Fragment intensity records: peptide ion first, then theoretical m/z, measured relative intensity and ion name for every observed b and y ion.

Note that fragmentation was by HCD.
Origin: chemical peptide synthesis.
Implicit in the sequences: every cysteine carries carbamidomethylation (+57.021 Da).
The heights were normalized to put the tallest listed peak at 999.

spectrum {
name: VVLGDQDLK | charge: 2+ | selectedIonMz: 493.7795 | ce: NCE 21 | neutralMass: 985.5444
147.113 / 20 y1
199.144 / 549 b2
260.197 / 30 y2
312.228 / 60 b3
394.711 / 220 y7++
444.245 / 50 y8++
503.282 / 20 y4
618.309 / 30 y5
675.331 / 280 y6
727.362 / 20 b7
788.415 / 999 y7
887.483 / 50 y8
}

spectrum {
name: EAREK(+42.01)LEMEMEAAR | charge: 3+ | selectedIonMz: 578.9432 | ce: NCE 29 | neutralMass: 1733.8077
175.119 / 140 y1
201.087 / 30 b2
246.156 / 100 y2
289.142 / 70 y5++
317.193 / 340 y3
328.672 / 150 b5++
357.188 / 40 b3
385.214 / 100 b6++
419.183 / 110 y7++
446.236 / 579 y4
449.735 / 170 b7++
486.231 / 50 b4
515.255 / 80 b8++
577.276 / 999 y5
579.777 / 70 b9++
656.336 / 370 b5
706.319 / 839 y6
767.871 / 50 y12++
769.420 / 370 b6
803.390 / 40 y13++
837.359 / 699 y7
898.463 / 759 b7
966.402 / 280 y8
1029.503 / 210 b8
1079.486 / 20 y9
1158.546 / 150 b9
}

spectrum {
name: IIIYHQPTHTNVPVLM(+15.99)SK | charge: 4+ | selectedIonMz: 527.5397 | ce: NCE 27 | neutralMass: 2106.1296
147.113 / 20 y1
227.175 / 220 b2
234.145 / 10 y2
340.259 / 20 b3
345.696 / 310 y6++
381.180 / 50 y3
440.235 / 80 b11+++
473.258 / 20 b12+++
494.264 / 140 y4
535.612 / 170 y14+++
552.303 / 20 b9++
589.966 / 110 y15+++
593.333 / 70 y5
602.827 / 10 b10++
627.661 / 999 y16+++
659.849 / 220 b11++
665.356 / 440 y17+++
670.356 / 130 y12++
690.385 / 549 y6
709.383 / 260 b12++
734.385 / 30 y13++
789.454 / 30 y7
802.914 / 80 y14++
807.444 / 10 b14++
884.446 / 50 y15++
903.497 / 20 y8
1004.544 / 20 y9
}

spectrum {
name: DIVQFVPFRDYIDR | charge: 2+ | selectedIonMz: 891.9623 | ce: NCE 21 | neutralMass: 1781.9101
175.119 / 999 y1
229.118 / 60 b2
290.146 / 30 y2
328.187 / 30 b3
456.245 / 60 b4
541.275 / 30 y8++
566.293 / 629 y4
590.809 / 30 y9++
603.314 / 100 b5
702.382 / 120 b6
777.907 / 40 y12++
834.449 / 899 y13++
1081.542 / 30 y8
1217.631 / 320 b10
1608.806 / 400 b13
}

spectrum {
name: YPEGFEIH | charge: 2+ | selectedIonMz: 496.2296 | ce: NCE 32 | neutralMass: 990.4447
156.077 / 929 y1
261.123 / 130 b2
269.161 / 290 y2
390.166 / 20 b3
398.203 / 90 y3
414.698 / 999 y7++
545.272 / 40 y4
602.293 / 509 y5
723.298 / 40 b6
731.336 / 440 y6
828.389 / 240 y7
}